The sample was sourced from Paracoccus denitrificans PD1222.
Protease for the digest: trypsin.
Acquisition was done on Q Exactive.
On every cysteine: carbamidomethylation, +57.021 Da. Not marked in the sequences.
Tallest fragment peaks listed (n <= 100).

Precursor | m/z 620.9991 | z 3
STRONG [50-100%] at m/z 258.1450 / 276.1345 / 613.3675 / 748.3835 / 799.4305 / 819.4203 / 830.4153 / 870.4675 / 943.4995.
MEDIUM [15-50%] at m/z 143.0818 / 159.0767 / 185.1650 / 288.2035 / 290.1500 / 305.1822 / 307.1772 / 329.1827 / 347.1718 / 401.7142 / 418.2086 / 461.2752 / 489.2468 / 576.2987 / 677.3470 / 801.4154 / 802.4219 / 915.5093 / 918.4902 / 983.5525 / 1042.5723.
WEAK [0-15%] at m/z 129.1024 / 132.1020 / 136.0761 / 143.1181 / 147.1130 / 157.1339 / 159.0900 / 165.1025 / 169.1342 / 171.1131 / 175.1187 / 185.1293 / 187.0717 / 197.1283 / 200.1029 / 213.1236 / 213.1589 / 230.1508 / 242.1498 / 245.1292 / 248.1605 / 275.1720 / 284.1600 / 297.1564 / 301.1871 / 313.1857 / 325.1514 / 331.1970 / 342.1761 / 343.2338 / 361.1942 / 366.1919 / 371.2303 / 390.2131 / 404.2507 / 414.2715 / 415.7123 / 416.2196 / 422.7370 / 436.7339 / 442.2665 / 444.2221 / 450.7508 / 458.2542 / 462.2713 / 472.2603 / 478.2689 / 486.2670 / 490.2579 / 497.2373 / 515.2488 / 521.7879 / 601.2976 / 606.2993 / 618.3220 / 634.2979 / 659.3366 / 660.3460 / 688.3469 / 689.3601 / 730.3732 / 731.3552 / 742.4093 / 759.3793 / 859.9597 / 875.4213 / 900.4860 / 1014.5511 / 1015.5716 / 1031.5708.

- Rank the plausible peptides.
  {"AAGYRDPVLVAATDGVGTK": "very strong, 99%"}

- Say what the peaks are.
  943.4995 b9, 830.4153 b8, 819.4203 y9, 748.3835 y8, 677.3470 y7, 461.2752 y5, 305.1822 y3, 802.4219 a8, 918.4902 y10, 576.2987 y6, 801.4154 y9-H2O, 915.5093 a9, 143.0818 b2, 1042.5723 b10, 634.2979 b6, 242.1498 internal VAA, 136.0761 Y immonium, 147.1130 y1, 129.1024 y1-H2O, 1014.5511 y11-NH3, 1031.5708 y11, 200.1029 b3, 521.7879 b10^2+, 730.3732 y8-H2O, 404.2507 y4, 606.2993 a6, 415.7123 b8^2+, 900.4860 y10-H2O, 230.1508 y2-H2O, 248.1605 y2, 859.9597 y17^2+, 659.3366 y7-H2O
Likely co-fragmented peptide: TGVIAGEPVELR, 2+, precursor 620.85. Ions: 159.0767 b2, 175.1187 y1, 258.1450 b3, 288.2035 y2, 371.2303 b4, 442.2665 b5, 613.3675 y5, 742.4093 y6, 799.4305 y7, 870.4675 y8, 983.5525 y9